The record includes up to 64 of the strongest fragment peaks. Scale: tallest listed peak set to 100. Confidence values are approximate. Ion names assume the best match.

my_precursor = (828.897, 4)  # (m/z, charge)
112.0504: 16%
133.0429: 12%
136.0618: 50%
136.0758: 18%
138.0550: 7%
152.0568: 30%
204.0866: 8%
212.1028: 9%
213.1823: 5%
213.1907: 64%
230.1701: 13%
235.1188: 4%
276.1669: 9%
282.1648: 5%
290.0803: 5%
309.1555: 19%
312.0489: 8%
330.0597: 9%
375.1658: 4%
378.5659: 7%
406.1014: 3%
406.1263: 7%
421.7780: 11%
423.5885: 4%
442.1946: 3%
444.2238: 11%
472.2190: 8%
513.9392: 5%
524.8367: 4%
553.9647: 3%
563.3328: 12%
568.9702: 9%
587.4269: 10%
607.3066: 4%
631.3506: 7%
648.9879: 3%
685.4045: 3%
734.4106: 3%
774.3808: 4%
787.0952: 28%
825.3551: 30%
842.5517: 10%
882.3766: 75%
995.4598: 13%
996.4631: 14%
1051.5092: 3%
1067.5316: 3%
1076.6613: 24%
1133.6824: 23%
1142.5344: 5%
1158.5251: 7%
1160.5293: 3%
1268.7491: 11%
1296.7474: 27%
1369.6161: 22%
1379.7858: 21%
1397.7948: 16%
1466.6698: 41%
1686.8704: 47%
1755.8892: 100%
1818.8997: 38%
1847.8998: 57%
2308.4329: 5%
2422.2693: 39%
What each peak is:
276.1669: y2
825.3551: y6
882.3766: y7
995.4598: y8
1158.5251: y9
1369.6161: y11
1466.6698: y12
587.4269: b1
842.5517: b4
421.7780: b4 2+
1076.6613: b6
1133.6824: b7
378.5659: b7 3+
1296.7474: b8
1397.7948: b9
1686.8704: b11
1379.7858: b9-H2O
1268.7491: a8
309.1555: int(PPN)
375.1658: int(PNY)
472.2190: int(PPNY)
133.0429: immonium C(cam)
136.0758: immonium Y
230.1701: tag ion
996.4631: y8 isotope
Peptide: (+229.16)-K(+229.16)PSAPHGYTC(+57.02)EC(+57.02)PPNYLGPYC(+57.02)ETR - secure, 99%
Mods: a TMT 6/10/11-plex tag on the N-terminus, a TMT 6/10/11-plex tag on K1, carbamidomethylation on C10, carbamidomethylation on C12 and carbamidomethylation on C21; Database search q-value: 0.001; Source protein: Cadherin EGF LAG seven-pass G-type receptor 2 (CELSR2, Q9HCU4); Taxon: Homo sapiens

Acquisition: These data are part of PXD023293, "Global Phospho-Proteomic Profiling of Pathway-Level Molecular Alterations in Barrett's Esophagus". Species sampled: Homo sapiens. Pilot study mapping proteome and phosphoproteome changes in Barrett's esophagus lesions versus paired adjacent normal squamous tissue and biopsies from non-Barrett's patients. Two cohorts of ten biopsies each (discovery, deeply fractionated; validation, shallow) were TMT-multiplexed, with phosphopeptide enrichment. The sample: material: esophageal biopsy; multiplexed: Barrett's esophagus, paired adjacent normal and non-Barrett's control biopsies. Digestion: trypsin. Source instrument: Q Exactive HF-X. These are deconvoluted peaks, so an ion of higher charge, the precursor included, can appear at its 1+ m/z.